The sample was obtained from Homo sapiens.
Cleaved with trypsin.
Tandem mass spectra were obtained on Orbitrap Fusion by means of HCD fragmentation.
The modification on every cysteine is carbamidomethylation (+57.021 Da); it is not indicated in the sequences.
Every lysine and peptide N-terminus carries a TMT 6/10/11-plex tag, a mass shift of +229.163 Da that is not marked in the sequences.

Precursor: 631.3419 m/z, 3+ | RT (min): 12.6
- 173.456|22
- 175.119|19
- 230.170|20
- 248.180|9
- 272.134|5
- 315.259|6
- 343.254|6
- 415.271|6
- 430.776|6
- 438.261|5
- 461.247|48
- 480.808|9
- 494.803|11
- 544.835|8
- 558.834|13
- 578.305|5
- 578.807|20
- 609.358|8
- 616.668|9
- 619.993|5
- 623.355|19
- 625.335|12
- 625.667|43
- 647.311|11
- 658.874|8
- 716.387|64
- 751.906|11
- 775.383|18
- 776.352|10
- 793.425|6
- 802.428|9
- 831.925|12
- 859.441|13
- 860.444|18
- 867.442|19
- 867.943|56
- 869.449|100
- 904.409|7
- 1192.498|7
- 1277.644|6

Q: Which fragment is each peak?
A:
175.119 → y1+
461.247 → y4+
647.311 → y6+
776.352 → y7+
904.409 → y8+
1192.498 → y10+
775.383 → y11++
343.254 → b1+
430.776 → b3++
494.803 → b4++
558.834 → b5++
623.355 → b6++
658.874 → b7++
716.387 → b8++
751.906 → b9++
802.428 → b10++
272.134 → y2-NH3+
793.425 → b10-H2O++
315.259 → a1+
625.335 → prec-H2O+++
625.667 → prec-NH3+++
230.170 → tag ion

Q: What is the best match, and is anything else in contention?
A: IKCQQEADATNR
Estimated confidence: 99%